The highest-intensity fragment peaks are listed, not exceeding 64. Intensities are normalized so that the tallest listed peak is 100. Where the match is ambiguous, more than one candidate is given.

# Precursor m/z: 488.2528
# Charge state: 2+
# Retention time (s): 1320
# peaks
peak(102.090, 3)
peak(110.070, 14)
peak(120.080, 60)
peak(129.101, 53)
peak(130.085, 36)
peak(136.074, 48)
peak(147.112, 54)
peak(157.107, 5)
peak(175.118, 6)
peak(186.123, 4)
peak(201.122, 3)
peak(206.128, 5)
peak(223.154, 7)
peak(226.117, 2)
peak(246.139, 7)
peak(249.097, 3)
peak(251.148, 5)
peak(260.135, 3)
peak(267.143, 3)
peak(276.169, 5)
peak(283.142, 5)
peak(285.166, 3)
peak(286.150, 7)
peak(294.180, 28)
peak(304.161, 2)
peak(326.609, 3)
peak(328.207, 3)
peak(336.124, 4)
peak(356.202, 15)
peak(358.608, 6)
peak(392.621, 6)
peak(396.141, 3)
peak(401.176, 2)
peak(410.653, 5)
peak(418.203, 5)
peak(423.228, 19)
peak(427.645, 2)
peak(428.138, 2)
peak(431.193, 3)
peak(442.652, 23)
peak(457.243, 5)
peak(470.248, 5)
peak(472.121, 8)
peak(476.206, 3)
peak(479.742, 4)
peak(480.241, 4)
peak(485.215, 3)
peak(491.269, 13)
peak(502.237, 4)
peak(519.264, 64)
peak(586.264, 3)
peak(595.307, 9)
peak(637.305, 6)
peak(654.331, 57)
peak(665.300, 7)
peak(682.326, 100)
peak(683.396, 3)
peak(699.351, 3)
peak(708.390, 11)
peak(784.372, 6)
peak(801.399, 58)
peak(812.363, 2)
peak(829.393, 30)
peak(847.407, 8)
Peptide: RQAYYFK
Match confidence: very strong, 99%
PTMs: none | Chemical formula: C47H66N12O11 | Theoretical neutral mass: 974.4974 Da | Precursor mass error: -6.5 ppm | Intensity explained: 74% | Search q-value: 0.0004 | Protein match: Beta-1,3-glucanase-like protein (Fjoh_0200, A5FNI7) | Organism: Flavobacterium johnsoniae | Observed mass: 974.491 Da | Residues whose order the peaks leave open: R1-Q2
Fragment matches:
- 120.080: Imm-F
- 129.101: y1-H2O
- 130.085: y1-NH3
- 136.074: Imm-Y
- 147.112: y1
- 260.135: b4²⁺
- 276.169: y2-H2O
- 285.166: b2
- 294.180: y2
- 328.207: a3
- 356.202: b3
- 457.243: y3
- 479.742: prec-NH3²⁺
- 480.241: prec-NH3²⁺ M+1
- 491.269: a4
- 502.237: b4-NH3
- 519.264: b4
- 654.331: a5
- 665.300: b5-NH3
- 682.326: b5
- 801.399: a6
- 812.363: b6-NH3
- 829.393: b6

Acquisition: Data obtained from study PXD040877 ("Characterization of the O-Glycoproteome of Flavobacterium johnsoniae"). Organism: Flavobacterium johnsoniae UW101. Conditions of this sample: strain: UW101; material: soluble fraction; extract: SDS-PAGE gel bands, trypsin digest. Proteins were cut into peptides with trypsin. Note that the instrument was Orbitrap Fusion Lumos.